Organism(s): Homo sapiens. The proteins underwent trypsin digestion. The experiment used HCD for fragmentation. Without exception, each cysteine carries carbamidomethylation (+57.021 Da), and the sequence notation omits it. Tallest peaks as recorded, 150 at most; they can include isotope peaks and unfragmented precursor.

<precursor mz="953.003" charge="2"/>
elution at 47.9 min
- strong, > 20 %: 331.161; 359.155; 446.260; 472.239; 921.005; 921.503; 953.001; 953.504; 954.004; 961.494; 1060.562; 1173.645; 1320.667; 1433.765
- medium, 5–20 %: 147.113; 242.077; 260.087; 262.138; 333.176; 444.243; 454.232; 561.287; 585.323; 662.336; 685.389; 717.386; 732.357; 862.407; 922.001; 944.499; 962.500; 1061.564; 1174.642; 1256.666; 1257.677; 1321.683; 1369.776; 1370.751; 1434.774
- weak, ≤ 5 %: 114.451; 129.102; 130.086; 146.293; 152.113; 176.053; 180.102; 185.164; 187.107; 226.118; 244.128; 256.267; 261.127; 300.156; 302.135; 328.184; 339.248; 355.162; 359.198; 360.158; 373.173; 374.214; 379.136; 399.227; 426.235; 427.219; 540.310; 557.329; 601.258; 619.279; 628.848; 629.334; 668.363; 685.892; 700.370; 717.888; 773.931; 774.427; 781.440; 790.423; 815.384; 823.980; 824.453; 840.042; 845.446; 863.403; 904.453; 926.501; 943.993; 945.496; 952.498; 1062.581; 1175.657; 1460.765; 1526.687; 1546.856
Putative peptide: GSDVIIM(ox)LVGNKTDLADK - near certain, 99%
Modifications: oxidation on M7; Molecular formula: C81H141N21O29S; Calculated monoisotopic mass: 1903.9925 Da; Share of listed intensity explained: 81%; Bonds covered: 14 of 17; Stretches of unproven order: G1-D3, G10-N11
Assignments: 129.102: y1-H2O, 130.086: y1-NH3, 147.113: y1, 242.077: b3-H2O, 244.128: y2-H2O, 260.087: b3, 261.127: internal-IM(ox), 262.138: y2, 300.156: internal-DLA, 302.135: internal-SDV, 328.184: internal-DVI, 331.161: a4, 333.176: y3, 359.155: b4, 360.158: b4 13C, 444.243: a5, 446.260: y4, 454.232: b5-H2O, 472.239: b5, 557.329: a6, 561.287: y5, 585.323: b6, 662.336: y6, 668.363: b7-CH4SO, 685.389: y13-CH4SO 2+, 685.892: y13-CH4SO 2+ 13C, 717.386: y13 2+, 717.888: y13 2+ 13C, 732.357: b7, 773.931: y14 2+, 774.427: y14 2+ 13C, 781.440: b8-CH4SO, 790.423: y7, 845.446: b8, 921.005: precursor-CH4SO 2+, 921.503: precursor-CH4SO 2+ 13C, 922.001: precursor-CH4SO 2+ 13C2, 926.501: b9-H2O, 943.993: precursor-H2O 2+, 953.001: precursor 2+, 953.504: precursor 2+ 13C, 954.004: precursor 2+ 13C2, 961.494: y9, 962.500: y9 13C, 1060.562: y10, 1061.564: y10 13C, 1173.645: y11, 1174.642: y11 13C, 1433.765: y13, 1434.774: y13 13C, 1546.856: y14